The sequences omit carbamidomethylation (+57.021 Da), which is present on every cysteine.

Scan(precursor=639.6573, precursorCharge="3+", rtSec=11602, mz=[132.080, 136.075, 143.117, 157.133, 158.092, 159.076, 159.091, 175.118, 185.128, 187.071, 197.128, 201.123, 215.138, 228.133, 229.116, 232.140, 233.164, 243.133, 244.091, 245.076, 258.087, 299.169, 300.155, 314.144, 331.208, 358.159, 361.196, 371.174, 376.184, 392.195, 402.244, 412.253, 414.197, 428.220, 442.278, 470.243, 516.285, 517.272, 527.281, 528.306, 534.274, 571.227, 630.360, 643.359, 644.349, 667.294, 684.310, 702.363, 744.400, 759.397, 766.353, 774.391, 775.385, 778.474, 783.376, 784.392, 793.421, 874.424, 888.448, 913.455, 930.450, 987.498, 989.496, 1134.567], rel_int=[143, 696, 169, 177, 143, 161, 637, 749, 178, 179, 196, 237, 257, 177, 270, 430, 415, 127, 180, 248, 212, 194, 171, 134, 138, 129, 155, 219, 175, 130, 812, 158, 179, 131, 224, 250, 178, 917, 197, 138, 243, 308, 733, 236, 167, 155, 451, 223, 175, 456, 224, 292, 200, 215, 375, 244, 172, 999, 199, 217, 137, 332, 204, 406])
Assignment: QNAPCIVFIDEIDAVGR
Probability: 99%
Other candidates: nothing close
Modified residues: only the fixed ones
Formula: C83H133N23O27S
Error: +2.0 ppm
Matched intensity: 58%
Backbone bonds with an ion: 13 of 16
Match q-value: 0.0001
Neutral mass: 1915.950 Da
Residues the ladder does not order: Q1-A3, P4-C5
Fragment ions: 158.092 (y1-NH3) | 159.076 (internal-DA-CO) | 175.118 (y1) | 187.071 (internal-DA) | 201.123 (internal-ID-CO) | 215.138 (internal-EI-CO) | 228.133 (internal-AVG) | 229.116 (internal-ID) | 232.140 (y2) | 243.133 (internal-EI) | 245.076 (internal-DE) | 300.155 (internal-IDA) | 314.144 (b3) | 331.208 (y3) | 358.159 (internal-IDE) | 371.174 (internal-PCI) | 376.184 (internal-FID) | 402.244 (y4) | 470.243 (internal-PCIV) | 517.272 (y5) | 571.227 (b5) | 630.360 (y6) | 684.310 (b6) | 759.397 (y7) | 766.353 (b7-NH3) | 783.376 (b7) | 874.424 (y8) | 930.450 (b8) | 987.498 (y9) | 1134.567 (y10)

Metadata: Peptides were generated by digestion with trypsin. Instrument: Q Exactive (fragmentation by HCD).